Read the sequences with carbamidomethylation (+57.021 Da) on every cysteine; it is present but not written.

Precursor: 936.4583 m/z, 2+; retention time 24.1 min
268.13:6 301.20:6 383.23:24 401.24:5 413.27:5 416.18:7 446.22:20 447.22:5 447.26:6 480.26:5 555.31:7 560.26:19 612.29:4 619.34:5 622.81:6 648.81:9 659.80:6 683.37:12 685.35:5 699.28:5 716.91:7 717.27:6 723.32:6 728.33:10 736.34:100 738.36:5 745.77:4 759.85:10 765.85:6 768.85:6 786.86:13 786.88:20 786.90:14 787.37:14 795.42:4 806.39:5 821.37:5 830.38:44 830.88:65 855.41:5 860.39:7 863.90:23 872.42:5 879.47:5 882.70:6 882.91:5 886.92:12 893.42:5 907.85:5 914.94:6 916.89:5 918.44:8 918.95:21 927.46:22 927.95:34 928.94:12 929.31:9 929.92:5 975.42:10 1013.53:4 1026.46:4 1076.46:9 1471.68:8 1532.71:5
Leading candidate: VISTPGQLTDHYNPSDK
P(correct): 0.99
Theoretical neutral mass: 1870.9061 Da
Error: -2.2 ppm
Intensity explained: 56%
Bond coverage: 12 of 16
Precursor neutral mass: 1870.902 Da
Ions assigned:
mz,ion
446.22,y4
560.26,y5
723.32,y6
860.39,y7
975.42,y8
1076.46,y9
1471.68,y13
736.34,y13++
786.86,y14++
830.38,y15++
886.92,y16++
401.24,b4
555.31,b6
683.37,b7
821.37,y15-H2O++
383.23,b4-H2O
927.46,parent-H2O++
927.95,parent-NH3++
612.29,int PGQLTD
830.88,y15++ isotope

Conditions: Sample: Flavobacterium sp. F52. Digest: trypsin. The measurements were made on Orbitrap Fusion.